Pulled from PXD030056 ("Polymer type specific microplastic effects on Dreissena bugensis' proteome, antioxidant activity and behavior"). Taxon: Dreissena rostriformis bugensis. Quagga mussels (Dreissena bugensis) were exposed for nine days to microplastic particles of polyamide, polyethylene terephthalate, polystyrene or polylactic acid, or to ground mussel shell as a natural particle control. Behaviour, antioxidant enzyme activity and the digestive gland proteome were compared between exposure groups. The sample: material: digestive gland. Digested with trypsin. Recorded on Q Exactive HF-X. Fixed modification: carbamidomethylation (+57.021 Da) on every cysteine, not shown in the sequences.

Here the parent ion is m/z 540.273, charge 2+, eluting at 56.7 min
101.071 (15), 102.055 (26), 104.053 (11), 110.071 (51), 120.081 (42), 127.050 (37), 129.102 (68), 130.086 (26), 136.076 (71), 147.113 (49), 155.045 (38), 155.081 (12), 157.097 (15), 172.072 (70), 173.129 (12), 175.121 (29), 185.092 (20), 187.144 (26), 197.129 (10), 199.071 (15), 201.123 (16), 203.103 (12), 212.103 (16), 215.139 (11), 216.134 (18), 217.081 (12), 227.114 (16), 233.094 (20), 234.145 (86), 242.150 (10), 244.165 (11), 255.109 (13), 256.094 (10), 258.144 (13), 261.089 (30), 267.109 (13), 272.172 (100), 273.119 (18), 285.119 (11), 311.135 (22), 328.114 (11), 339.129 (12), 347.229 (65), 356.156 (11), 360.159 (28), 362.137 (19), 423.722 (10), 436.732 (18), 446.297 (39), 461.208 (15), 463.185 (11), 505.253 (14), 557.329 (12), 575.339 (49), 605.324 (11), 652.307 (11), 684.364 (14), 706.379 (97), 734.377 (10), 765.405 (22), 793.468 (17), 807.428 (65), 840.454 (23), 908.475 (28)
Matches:
1. GNTTMEVLSK: 99%
Calculated monoisotopic mass: 1078.5329 Da
Peak annotations:
  147.113 y1
  234.145 y2
  347.229 y3
  446.297 y4
  575.339 y5
  706.379 y6
  807.428 y7
  908.475 y8
  172.072 b2
  273.119 b3
  129.102 y1-H2O
  130.086 y1-NH3
  216.134 y2-H2O
  557.329 y5-H2O
  155.045 b2-NH3
  255.109 b3-H2O
  256.094 b3-NH3
  356.156 b4-H2O
  173.129 LS-CO internal
  185.092 TT-H2O internal
  201.123 LS internal
  203.103 TT internal
  233.094 TM internal
  261.089 ME internal
  360.159 MEV internal
  362.137 TME internal
  461.208 TMEV internal
  463.185 TTME internal
  102.055 Imm-E
  104.053 Imm-M